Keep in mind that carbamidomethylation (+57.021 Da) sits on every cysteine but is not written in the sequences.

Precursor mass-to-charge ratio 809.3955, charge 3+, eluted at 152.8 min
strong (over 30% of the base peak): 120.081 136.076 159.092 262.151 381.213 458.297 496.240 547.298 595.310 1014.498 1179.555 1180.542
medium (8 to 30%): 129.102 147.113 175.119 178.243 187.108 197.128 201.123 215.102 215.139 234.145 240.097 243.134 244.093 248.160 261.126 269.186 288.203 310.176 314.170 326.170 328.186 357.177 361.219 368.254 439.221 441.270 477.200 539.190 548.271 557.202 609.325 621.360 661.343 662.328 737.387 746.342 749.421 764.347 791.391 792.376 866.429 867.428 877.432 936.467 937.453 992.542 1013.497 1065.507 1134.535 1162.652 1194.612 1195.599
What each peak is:
y1 +R: 175.119
y2 +S: 262.151
y3 +V: 361.219
y4 +W: 547.298
y5 +N: 661.343
y7 +QF: 936.467
y8 +E: 1065.507
y9 +N: 1179.555
b2 +M(ox)L: 261.126
b4 +N(deam)T: 477.200
b7 +SSL: 764.347
b8 +L: 877.432
b10 +EQ: 1134.535
b2-CH4SO: 197.128
b7-H2O: 746.342
internal LNE: 357.177
imm F: 120.081
imm W: 159.092
Putative IDs:
  M(ox)LN(deam)TSSLLEQLNEQFNWVSR (95%)
Mods: oxidation on M1 and deamidation on N3
Elemental formula: C105H164N28O36S
Theoretical neutral mass: 2425.1584 Da
Precursor mass error: +2.6 ppm
Matched intensity: 31%
Organism: Homo sapiens
Precursor neutral mass: 2425.165 Da

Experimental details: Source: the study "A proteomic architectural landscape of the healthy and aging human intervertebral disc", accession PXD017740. The sample was prepared from Homo sapiens. The peptides come from proteins digested with trypsin. Acquisition: HCD on Orbitrap Fusion Lumos.